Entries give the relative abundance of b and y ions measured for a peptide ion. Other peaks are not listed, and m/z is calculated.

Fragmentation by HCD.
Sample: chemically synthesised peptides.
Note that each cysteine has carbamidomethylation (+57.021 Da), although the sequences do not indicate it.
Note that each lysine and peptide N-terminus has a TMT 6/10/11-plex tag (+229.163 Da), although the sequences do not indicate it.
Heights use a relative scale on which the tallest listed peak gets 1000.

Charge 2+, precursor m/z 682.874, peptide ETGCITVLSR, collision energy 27
175.12 / 900 <y1>; 262.15 / 150 <y2>; 359.21 / 1000 <b1>; 375.24 / 170 <y3>; 460.26 / 300 <b2>;
474.30 / 90 <y4>; 517.28 / 120 <b3>; 575.35 / 160 <y5>; 677.31 / 320 <b4>; 790.40 / 280 <b5>;
848.47 / 90 <y7>; 891.44 / 420 <b6>; 905.49 / 250 <y8>; 990.51 / 420 <b7>; 1006.53 / 560 <y9>;
1103.60 / 190 <b8>; 1190.63 / 240 <b9>

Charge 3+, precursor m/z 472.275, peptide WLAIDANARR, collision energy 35
175.12 / 209 <y1>; 201.63 / 22 <y3²⁺>; 258.65 / 22 <y4²⁺>; 294.17 / 1000 <y5²⁺>; 351.69 / 33 <y6²⁺>;
402.26 / 22 <y3>; 408.23 / 22 <y7²⁺>; 416.25 / 110 <b1>; 443.75 / 33 <y8²⁺>; 500.29 / 88 <y9²⁺>;
516.30 / 22 <y4>; 529.33 / 198 <b2>; 587.34 / 55 <y5>; 600.37 / 461 <b3>; 620.85 / 66 <b9²⁺>;
702.36 / 33 <y6>; 713.45 / 44 <b4>; 828.48 / 242 <b5>; 886.49 / 11 <y8>; 899.52 / 22 <b6>

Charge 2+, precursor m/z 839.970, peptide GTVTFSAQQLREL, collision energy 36
287.19 / 500 <b1>; 388.24 / 1000 <b2>; 417.25 / 250 <y3>; 487.31 / 1000 <b3>; 530.33 / 250 <y4>;
588.36 / 875 <b4>; 658.39 / 125 <y5>; 709.90 / 875 <b11²⁺>; 735.42 / 625 <b5>; 774.42 / 625 <b12²⁺>;
786.45 / 250 <y6>; 822.46 / 750 <b6>; 857.48 / 250 <y7>; 893.49 / 875 <b7>; 944.52 / 500 <y8>;
1021.55 / 750 <b8>; 1091.58 / 625 <y9>; 1149.61 / 250 <b9>; 1192.63 / 875 <y10>; 1291.70 / 375 <y11>;
1392.75 / 250 <y12>